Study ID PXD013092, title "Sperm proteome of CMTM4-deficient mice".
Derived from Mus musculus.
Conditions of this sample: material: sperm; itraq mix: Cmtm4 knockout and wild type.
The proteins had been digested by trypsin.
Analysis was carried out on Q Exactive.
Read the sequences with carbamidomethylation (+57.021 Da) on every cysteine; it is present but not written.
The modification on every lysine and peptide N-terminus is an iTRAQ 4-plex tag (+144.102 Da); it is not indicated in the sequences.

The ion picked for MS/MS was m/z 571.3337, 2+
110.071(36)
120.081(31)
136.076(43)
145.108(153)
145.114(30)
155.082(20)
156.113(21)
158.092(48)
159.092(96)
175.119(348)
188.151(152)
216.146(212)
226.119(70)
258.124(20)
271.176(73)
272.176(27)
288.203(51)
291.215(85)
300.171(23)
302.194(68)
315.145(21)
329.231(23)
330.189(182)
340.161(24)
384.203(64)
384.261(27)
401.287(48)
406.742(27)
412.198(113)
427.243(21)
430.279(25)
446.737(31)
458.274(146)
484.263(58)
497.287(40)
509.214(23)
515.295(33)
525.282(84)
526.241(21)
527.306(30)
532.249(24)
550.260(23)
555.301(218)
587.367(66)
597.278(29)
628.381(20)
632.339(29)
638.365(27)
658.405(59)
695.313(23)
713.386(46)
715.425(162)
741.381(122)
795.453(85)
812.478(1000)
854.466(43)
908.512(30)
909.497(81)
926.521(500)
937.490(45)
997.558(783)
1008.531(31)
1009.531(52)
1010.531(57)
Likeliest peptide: ANPGAWILR (confident)
PTMs: only the fixed ones; Elemental formula: C50[13C]3H84N15[15N]O12; Explained intensity: 71%; Bond coverage: 8 of 8; Neutral mass: 1140.653 Da; Order taken from the database: none
Assigned peaks:
y(1)+ 175.119
y(2)+ 288.203
y(3)+ 401.287
y(4)+ 587.367
y(5)+ 658.405
y(6)+ 715.425
y(7)+ 812.478
y(7)++ 406.742
y(8)+ 926.521
b(1)+ 216.146
b(2)+ 330.189
b(3)+ 427.243
b(4)+ 484.263
b(5)+ 555.301
b(6)+ 741.381
b(7)+ 854.466
y(1)-NH3+ 158.092
y(2)-NH3+ 271.176
y(3)-NH3+ 384.261
y(7)-NH3+ 795.453
y(8)-NH3+ 909.497
a(1)+ 188.151
a(2)+ 302.194
a(5)+ 527.306
a(6)+ 713.386
internal-PG 155.082
internal-PGA 226.119
internal-AW 258.124
internal-WI-CO 272.176
internal-WI 300.171
internal-GAW 315.145
internal-NPGA 340.161
internal-PGAW 412.198
internal-PGAWI 525.282
internal-PGAWIL 638.365
immonium W 159.092
intact tag 145.108